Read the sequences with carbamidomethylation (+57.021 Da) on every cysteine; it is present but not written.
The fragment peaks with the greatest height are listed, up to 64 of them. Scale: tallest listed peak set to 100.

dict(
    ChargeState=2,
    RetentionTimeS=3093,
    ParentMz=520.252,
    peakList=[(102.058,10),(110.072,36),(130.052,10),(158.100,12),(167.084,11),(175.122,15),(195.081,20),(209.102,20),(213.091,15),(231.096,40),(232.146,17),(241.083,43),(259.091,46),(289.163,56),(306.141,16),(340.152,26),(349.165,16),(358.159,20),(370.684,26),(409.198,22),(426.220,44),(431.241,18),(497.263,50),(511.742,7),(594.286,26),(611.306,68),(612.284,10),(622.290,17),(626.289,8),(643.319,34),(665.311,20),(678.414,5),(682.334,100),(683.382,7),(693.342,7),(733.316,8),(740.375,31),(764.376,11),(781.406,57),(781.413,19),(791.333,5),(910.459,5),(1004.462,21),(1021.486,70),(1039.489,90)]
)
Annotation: y1 175.122 | y3 289.163 | y4 426.220 | y5 497.263 | y6 611.306 | y7 682.334 | y8 781.406 | y9 910.459 | b2 259.091 | b3 358.159 | y4-NH3 409.198 | y7-NH3 665.311 | y8-NH3 764.376 | b2-H2O 241.083 | b3-H2O 340.152 | b7-H2O 733.316 | b8-NH3 791.333 | a2 231.096 | parent-NH3 2+ 511.742 | parent 1039.489 | int. AH 209.102 | imm(H) 110.072
Likeliest peptide: EEVANAHGGR
Probability correct: 99%
Formula: C41H66N16O16 | Monoisotopic mass: 1038.4843 Da | Cleavages seen: 8 of 9 | Measured neutral mass: 1038.489 Da

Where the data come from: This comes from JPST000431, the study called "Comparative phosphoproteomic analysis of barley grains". Conditions of this sample: organism: Hordeum vulgare; material: seed embryo; extract: phosphopeptide enrichment (HAMMOC). Enzyme used for proteolysis: trypsin. Recorded on TripleTOF 5600.